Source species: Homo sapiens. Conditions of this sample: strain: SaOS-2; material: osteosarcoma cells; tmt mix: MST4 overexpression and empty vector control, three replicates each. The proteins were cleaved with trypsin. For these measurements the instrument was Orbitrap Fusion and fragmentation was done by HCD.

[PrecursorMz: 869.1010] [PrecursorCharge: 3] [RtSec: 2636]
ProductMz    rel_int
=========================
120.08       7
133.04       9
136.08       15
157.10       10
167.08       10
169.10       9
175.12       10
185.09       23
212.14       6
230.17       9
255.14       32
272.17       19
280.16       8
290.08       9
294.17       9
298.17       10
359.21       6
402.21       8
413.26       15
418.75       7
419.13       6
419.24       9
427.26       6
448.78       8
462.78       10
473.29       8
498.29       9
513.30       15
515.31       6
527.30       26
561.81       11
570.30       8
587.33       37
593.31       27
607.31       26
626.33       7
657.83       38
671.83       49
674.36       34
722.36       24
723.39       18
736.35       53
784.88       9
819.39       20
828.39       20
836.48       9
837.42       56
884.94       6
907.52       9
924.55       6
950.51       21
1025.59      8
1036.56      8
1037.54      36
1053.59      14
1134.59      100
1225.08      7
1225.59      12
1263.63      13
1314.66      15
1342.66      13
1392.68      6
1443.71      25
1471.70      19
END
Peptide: [TMT6plex]-ERPQLAEC[Carbamidomethyl]EEPSIYSPAFPR
Estimated confidence: confident
Modifications: a TMT 6/10/11-plex tag on the N-terminus and carbamidomethylation on C8; Mass error: -1.3 ppm; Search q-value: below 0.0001; Organism: Homo sapiens; Measured neutral mass: 2604.281 Da; Order not fixed by the main ion series: P3-L5, P16-A17
Peak assignments: {"y10": 1134.59, "y7": 837.42, "b10^2+": 736.35, "b9^2+": 671.83, "y5": 587.33, "y9": 1037.54, "y6": 674.36, "y2-NH3": 255.14, "b8^2+": 607.31, "b7^2+": 527.30, "a10": 1443.71, "PS internal": 185.09, "y8": 950.51, "b12-H2O^2+": 819.39, "b12^2+": 828.39, "y2": 272.17, "b10": 1471.70, "b4-NH3": 723.39, "a9": 1314.66, "Imm-Y": 136.08, "b7": 1053.59, "b9": 1342.66, "y11": 1263.63, "y1": 175.12, "PS-H2O internal": 167.08, "b6^2+": 462.78, "PS-CO internal": 157.10, "b3-NH3^2+": 298.17, "PA internal": 169.10, "y3": 419.24, "b2-NH3": 498.29, "b5-NH3": 836.48, "b6-NH3": 907.52, "b11^2+": 784.88, "Imm-C(cam)": 133.04, "tag ion": 230.17, "EC[Carbamidomethyl] internal": 290.08, "y5^2+": 294.17, "y3-NH3": 402.21, "a7": 1025.59, "b7-NH3": 1036.56, "y5-NH3": 570.30, "Imm-F": 120.08, "b5-NH3^2+": 418.75, "b6": 924.55, "b2": 515.31, "y12": 1392.68, "b5^2+": 427.26, "b13^2+": 884.94, "b1": 359.21}